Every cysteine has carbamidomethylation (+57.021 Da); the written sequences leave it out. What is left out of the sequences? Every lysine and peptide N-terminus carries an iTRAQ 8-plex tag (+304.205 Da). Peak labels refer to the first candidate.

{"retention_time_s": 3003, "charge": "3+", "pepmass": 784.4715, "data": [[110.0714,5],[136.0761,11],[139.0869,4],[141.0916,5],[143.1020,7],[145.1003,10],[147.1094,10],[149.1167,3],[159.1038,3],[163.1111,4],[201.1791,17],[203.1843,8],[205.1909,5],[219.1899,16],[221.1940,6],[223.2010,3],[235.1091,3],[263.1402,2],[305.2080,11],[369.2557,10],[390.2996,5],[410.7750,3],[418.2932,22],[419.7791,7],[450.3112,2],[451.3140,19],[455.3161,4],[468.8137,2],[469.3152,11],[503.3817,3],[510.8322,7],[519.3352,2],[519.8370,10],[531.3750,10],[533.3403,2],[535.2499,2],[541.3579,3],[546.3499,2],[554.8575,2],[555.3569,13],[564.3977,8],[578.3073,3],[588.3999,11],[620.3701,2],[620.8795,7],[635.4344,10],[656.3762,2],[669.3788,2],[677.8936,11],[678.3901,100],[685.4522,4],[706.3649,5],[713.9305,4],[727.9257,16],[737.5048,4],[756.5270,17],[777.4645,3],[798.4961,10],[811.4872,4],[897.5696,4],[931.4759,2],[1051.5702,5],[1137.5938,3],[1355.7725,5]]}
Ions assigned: {"y1+": 451.3140, "y2+": 564.3977, "y3+": 635.4344, "y4+": 798.4961, "y5+": 897.5696, "b1+": 737.5048, "b1++": 369.2557, "b2++": 419.7791, "b3++": 469.3152, "b4++": 519.8370, "b5++": 555.3569, "b6++": 620.8795, "b7+": 1355.7725, "b7++": 678.3901, "b8++": 727.9257, "b9++": 777.4645, "b2-H2O++": 410.7750, "b4-H2O++": 510.8322, "b5-H2O++": 546.3499, "b7-H2O++": 669.3788, "Y immonium": 136.0761, "cleaved tag": 305.2080}
Best hit: KTVTAMDVVYALK
Conf.: high, 99%
Alternatives: nothing close
Modifications: only the fixed ones
Error: -5.8 ppm
Share of listed intensity explained: 53%
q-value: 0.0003

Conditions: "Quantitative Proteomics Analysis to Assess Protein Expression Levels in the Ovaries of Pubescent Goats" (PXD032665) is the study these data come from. The sample originates from Capra hircus. Recorded for this sample: strain: Anhui white goat; material: ovary; itraq mix: prepubertal and pubertal ovaries. Digestion was done with trypsin. Spectra from Q Exactive HF.